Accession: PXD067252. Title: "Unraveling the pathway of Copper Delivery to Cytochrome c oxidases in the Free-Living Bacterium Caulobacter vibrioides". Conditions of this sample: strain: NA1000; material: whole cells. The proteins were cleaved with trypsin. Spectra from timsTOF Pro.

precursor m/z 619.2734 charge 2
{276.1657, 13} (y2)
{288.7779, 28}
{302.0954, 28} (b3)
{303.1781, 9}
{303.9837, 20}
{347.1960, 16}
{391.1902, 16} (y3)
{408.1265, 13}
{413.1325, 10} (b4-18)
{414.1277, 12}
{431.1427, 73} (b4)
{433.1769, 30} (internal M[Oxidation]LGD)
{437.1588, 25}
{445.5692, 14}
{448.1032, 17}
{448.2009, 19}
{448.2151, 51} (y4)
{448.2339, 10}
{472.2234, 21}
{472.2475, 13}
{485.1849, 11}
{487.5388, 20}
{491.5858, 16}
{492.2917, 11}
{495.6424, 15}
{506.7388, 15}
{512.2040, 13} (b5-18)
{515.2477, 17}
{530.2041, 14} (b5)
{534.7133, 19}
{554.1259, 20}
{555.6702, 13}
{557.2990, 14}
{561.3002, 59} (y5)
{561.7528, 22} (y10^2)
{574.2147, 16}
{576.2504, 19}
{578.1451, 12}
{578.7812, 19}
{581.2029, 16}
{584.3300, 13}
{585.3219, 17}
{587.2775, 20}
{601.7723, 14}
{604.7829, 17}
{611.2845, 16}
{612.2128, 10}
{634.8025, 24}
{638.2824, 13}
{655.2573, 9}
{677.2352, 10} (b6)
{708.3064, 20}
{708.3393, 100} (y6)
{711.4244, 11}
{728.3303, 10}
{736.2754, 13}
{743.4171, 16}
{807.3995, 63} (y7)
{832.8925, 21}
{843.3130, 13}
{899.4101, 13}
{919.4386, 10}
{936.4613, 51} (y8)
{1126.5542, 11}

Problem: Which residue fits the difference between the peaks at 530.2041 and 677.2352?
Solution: The residue mass of methionine (M) with oxidation is 147.0354, which matches the gap of 147.0311.

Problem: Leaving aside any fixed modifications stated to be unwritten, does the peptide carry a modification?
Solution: Yes. The peptide carries the following: oxidation on M6.

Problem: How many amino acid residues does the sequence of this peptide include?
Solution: Residue count: 11.

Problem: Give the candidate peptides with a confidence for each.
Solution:
* DGEEVM[Oxidation]LGDTR 0.99

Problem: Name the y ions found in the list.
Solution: y2, y3, y4, y5, y6, y7, y8 and y10.

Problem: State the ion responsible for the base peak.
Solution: Ion: y6. m/z: 708.3393. Corresponds to the last 6 residues (MLGDTR), charge 1+.